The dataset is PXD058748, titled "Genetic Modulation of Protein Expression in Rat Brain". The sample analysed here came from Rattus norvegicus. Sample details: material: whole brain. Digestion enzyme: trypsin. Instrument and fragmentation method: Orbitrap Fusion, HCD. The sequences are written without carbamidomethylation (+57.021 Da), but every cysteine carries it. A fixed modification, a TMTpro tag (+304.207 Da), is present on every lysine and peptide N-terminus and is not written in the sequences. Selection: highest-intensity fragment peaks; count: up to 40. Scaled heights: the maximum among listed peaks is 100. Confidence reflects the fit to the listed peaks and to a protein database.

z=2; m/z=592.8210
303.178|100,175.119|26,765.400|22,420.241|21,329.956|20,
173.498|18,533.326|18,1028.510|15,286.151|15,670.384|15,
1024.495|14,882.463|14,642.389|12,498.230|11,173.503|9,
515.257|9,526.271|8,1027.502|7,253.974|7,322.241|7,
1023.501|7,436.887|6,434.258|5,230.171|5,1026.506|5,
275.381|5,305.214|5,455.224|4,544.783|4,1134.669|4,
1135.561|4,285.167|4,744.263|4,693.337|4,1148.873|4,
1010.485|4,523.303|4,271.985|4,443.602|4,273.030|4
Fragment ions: y1 175.119, y2 303.178, y4 515.257, y6 765.400, b1 420.241, b2 533.326, b3 670.384, b5 882.463, y2-H2O 285.167, y2-NH3 286.151, y4-NH3 498.230, a3 642.389, tag ion 305.214
Candidates, best first:
- DLHPDQR, 0.95
Precursor error: +0.4 ppm
Share of listed intensity explained: 60%
Source protein: Ectopic P-granules 5 autophagy tethering factor (Epg5, A0A0G2JZ84)
Position in protein: 2058-2064
Species: Rattus norvegicus
Neutral mass: 1183.627 Da
Order not fixed by the main ion series: P4-D5